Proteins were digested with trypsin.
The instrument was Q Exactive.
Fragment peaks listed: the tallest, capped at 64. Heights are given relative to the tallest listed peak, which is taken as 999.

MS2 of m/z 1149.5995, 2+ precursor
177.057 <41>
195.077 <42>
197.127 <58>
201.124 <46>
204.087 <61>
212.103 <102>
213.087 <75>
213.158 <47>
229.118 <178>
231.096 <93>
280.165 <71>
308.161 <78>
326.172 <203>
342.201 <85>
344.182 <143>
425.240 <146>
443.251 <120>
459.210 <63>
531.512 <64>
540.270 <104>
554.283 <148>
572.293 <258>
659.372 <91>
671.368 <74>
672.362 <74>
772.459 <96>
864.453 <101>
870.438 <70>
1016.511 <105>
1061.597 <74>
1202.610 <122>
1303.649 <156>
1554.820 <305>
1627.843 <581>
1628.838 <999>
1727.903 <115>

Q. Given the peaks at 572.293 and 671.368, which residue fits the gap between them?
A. The residue mass of valine (V) is 99.068, which matches the gap of 99.075.

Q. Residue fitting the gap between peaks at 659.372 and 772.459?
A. A residue mass of 113.084, that of leucine or isoleucine (L/I), matches the observed gap of 113.087.

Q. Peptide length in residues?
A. 21 residues.

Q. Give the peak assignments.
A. internal VP (197.127), internal VE-CO (201.124), internal PN (212.103), b2-H2O (213.087), internal IV (213.158), internal VE (229.118), b2 (231.096), b3-H2O (326.172), internal IVE (342.201), b3 (344.182), b4-H2O (425.240), b4 (443.251), b5-H2O (554.283), b5 (572.293), y7 (659.372), b6 (671.368), y8 (772.459), b8-H2O (864.453), y10 (1016.511), y11 (1202.610), y12 (1303.649), y15 (1627.843), y15 isotope (1628.838)

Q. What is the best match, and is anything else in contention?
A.
- ETIVEVPNITWEDIGGLEGVK: secure

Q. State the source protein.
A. Transitional endoplasmic reticulum ATPase TER94-like (LOC103518733, A0A3Q0JCU7), residues 156 to 176.

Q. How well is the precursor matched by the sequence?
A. Using the theoretical m/z of 1149.5968, one obtains an error of +2.3 ppm.

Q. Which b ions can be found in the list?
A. b2, b3, b4, b5 and b6.

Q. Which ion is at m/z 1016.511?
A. mz=1016.511; ion=y10; description=the last 10 residues (EDIGGLEGVK), charge 1+